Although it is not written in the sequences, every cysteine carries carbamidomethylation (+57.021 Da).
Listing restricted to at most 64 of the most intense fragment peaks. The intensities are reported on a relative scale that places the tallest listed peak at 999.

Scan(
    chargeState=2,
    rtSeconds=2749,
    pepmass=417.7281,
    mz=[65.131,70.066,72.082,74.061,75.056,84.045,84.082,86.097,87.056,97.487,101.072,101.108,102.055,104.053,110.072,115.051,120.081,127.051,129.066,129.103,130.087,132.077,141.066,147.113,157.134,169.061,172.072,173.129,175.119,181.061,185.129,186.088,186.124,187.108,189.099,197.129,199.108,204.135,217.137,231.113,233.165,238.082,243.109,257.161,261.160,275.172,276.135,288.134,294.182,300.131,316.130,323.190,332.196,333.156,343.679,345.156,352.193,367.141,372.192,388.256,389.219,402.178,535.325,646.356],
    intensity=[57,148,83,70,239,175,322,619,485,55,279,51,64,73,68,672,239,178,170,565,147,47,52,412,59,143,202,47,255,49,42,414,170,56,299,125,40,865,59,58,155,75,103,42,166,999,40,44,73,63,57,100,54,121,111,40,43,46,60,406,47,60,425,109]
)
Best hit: GGGQFLAGK
Probability correct: 95%
Modifications: none
Elemental formula: C37H59N11O11
Monoisotopic mass: 833.4396 Da
Precursor mass error: +2.5 ppm
Residues whose order the peaks leave open: none
What each peak is:
| m/z | ion |
|---|---|
| 147.11 | y1 |
| 204.14 | y2 |
| 275.17 | y3 |
| 388.26 | y4 |
| 535.33 | y5 |
| 332.20 | y6^2 |
| 389.22 | y8^2 |
| 115.05 | b2 |
| 172.07 | b3 |
| 300.13 | b4 |
| 129.10 | y1-H2O |
| 130.09 | y1-NH3 |
| 186.12 | y2-H2O |
| 187.11 | y2-NH3 |
| 257.16 | y3-H2O |
| 646.36 | y6-NH3 |
| 352.19 | y7-NH3^2 |
| 87.06 | a2 |
| 129.07 | int AG |
| 157.13 | int LA-CO |
| 185.13 | int LA |
| 186.09 | int GQ |
| 233.17 | int FL-CO |
| 243.11 | int GGQ |
| 261.16 | int FL |
| 276.14 | int QF |
| 333.16 | int GQF |
| 84.05 | Q-NH3 immonium |
| 84.08 | K-NH3 immonium |
| 86.10 | L/I immonium |
| 101.07 | Q immonium |
| 101.11 | K immonium |
| 120.08 | F immonium |

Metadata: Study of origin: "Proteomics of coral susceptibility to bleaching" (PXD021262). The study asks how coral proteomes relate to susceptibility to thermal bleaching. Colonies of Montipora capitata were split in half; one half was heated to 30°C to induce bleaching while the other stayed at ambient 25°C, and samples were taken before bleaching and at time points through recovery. Recorded for this sample: organism: Montipora capitata; material: coral tissue and skeletal matrix. The protease here was trypsin. Acquisition details: instrument Q Exactive, fragmentation HCD.